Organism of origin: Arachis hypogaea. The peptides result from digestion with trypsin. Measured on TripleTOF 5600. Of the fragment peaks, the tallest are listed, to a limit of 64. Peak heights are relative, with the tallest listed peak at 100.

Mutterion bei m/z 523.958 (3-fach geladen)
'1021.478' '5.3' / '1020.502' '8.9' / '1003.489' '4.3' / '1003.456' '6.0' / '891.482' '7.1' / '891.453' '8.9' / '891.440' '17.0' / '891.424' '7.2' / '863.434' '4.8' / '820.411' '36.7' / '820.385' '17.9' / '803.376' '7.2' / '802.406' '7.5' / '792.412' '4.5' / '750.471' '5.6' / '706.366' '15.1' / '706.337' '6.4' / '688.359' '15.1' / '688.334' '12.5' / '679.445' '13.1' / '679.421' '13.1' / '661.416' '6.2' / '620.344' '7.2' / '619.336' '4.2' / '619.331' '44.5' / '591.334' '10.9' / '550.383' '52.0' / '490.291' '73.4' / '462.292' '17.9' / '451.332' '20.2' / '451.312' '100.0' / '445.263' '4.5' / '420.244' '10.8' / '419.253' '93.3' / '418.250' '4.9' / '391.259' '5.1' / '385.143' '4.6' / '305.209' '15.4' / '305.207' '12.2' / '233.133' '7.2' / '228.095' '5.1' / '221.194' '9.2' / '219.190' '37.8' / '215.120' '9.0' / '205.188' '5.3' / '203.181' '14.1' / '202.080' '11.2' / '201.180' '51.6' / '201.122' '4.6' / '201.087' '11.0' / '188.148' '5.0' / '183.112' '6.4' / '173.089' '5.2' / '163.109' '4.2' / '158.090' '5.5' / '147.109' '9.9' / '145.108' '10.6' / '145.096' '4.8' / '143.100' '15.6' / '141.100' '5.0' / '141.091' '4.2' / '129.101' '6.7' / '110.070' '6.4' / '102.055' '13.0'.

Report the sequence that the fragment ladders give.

Precursor at m/z 523.958 and 3+, hence neutral mass 1568.852 Da.

Take water plus a proton (19.018) as the start and read the y series from the C-terminus:
y1 451.312: +432.294 = K(+304.21)
y2 550.383: +99.071 = V
y3 679.421: +129.038 = E
y4 750.471: +71.050 = A
Spacing between the final y ion and MH+: 819.39 = a gap, not read here

Reading the b ions from the N-terminus, with a proton (1.007) as the start:
b1 419.253: +418.246 = N with the terminal +304.21
b2 490.291: +71.038 = A
b3 619.336: +129.045 = E
b4 706.366: +87.030 = S
b5 820.411: +114.045 = N
b6 891.453: +71.042 = A
b7 1020.502: +129.049 = E
What remains between the final b ion and the whole peptide (MH+, less water)? 531.35 = a gap, not read here

The sequence assigned to this spectrum is [+304.2054]-NAESNAEVK[+304.2054], and its computed mass is 1568.862 Da.

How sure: 99%
Ions assigned:
mz,ion
451.312,y1
419.253,b1
490.291,b2
550.383,y2
820.411,b5
462.292,a2
688.359,b4-H2O
706.366,b4
679.421,y3
102.055,immonium E
202.080,SN internal
201.087,AE internal
591.334,a3
1020.502,b7
891.453,b6
802.406,b5-H2O
803.376,b5-NH3
661.416,y3-H2O
1003.456,b7-NH3
750.471,y4
391.259,a1
792.412,a5
619.336,b3